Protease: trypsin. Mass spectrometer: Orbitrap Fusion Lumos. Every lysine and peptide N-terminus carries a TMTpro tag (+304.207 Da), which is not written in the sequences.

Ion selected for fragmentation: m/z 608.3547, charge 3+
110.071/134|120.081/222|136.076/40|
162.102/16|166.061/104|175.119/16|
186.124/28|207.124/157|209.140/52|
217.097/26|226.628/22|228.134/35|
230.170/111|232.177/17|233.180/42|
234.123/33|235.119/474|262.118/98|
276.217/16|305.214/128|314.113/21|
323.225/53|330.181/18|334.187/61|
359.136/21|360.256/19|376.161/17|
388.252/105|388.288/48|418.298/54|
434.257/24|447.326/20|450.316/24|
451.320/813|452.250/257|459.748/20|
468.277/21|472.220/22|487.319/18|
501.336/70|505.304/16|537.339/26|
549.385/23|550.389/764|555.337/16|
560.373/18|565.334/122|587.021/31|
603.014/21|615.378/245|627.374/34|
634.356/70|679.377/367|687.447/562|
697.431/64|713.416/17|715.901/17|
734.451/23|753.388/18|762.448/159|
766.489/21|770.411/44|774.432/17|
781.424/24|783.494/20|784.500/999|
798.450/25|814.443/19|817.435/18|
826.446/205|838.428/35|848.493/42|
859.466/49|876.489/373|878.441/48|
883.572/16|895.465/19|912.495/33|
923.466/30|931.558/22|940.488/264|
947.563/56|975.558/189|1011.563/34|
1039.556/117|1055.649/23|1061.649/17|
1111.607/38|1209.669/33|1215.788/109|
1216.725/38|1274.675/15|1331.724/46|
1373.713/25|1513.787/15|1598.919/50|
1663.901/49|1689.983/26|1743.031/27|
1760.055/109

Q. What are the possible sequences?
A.
1. M[+15.9949]LNFNVPHVK 0.99

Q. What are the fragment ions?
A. {"784.500": "y4+", "451.320": "y1+", "550.389": "y2+", "687.447": "y3+", "235.119": "int PH", "876.489": "b5-CH4SO+", "679.377": "b3+", "940.488": "b5+", "452.250": "b1+", "615.378": "b3-CH4SO+", "120.081": "F immonium", "826.446": "b4+", "975.558": "b6-CH4SO+", "762.448": "b4-CH4SO+", "207.124": "int PH-CO", "110.071": "H immonium", "305.214": "intact tag", "565.334": "b2+", "1039.556": "b6+", "262.118": "int NF", "501.336": "b2-CH4SO+", "334.187": "int VPH", "228.134": "int LN", "1011.563": "a6+", "234.123": "int NF-CO", "1209.669": "b8-CH4SO+", "912.495": "a5+", "587.021": "prec-CH4SO+++", "923.466": "b5-NH3+", "537.339": "a2+", "798.450": "a4+", "766.489": "y4-H2O+", "376.161": "int NFN", "883.572": "y5+"}

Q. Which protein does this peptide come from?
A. Sec1 family domain-containing protein 1 (Scfd1, Q8BRF7), residues 23 to 32.